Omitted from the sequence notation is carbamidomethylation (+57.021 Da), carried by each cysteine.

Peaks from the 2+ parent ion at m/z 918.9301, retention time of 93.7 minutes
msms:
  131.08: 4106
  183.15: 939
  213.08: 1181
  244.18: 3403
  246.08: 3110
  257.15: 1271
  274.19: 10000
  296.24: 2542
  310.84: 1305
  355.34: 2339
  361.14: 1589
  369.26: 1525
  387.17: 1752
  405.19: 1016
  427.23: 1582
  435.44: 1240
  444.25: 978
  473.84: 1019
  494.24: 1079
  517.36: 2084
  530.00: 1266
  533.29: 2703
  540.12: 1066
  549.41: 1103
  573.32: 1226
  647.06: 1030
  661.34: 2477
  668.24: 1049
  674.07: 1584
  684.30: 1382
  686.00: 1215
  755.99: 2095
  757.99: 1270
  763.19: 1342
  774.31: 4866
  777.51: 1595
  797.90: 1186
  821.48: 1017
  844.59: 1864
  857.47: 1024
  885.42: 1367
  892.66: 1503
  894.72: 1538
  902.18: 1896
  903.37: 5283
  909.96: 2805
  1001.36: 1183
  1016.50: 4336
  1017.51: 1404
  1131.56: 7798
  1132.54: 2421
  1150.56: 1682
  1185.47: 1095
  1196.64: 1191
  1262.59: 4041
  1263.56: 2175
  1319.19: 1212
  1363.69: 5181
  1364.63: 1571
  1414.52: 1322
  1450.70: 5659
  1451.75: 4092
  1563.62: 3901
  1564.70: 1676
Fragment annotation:
- 244.18: y2 +PK
- 533.29: y4 +CE
- 661.34: y5 +Q
- 774.31: y6 +L
- 903.37: y7 +E
- 1016.50: y8 +L
- 1131.56: y9 +D
- 1262.59: y10 +M
- 1363.69: y11 +T
- 1450.70: y12 +S
- 1563.62: y13 +L
- 274.19: b2 +LC
- 387.17: b3 +L
- 821.48: b7
- 885.42: y7-H2O
- 257.15: b2-NH3
- 369.26: b3-H2O
- 246.08: a2
- 909.96: precursor-H2O 2+
- 1017.51: y8 iso1
- 1132.54: y9 iso1
- 1263.56: y10 iso1
- 1364.63: y11 iso1
- 1451.75: y12 iso1
- 1564.70: y13 iso1
Rank 1: LCLSTMDLELQCEPK
Confidence: firm, 99%
Elemental formula: C76H129N19O27S3 | Bond coverage: 11 of 14 | From protein: Solute carrier family 43 member 2b isoform X1 (slc43a2b, A0ACD6B803) | Species: Danio rerio | Order not fixed by the main ion series: L1-C2, C12-E13, P14-K15

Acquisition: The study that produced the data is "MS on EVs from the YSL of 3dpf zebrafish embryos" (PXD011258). The origin of the sample is Danio rerio. Experimental condition: material: extracellular vesicles. Peptides were produced with trypsin as the protease. Instrument: LTQ Orbitrap (fragmentation by HCD). Expect fragment mass errors of up to 0.5 m/z.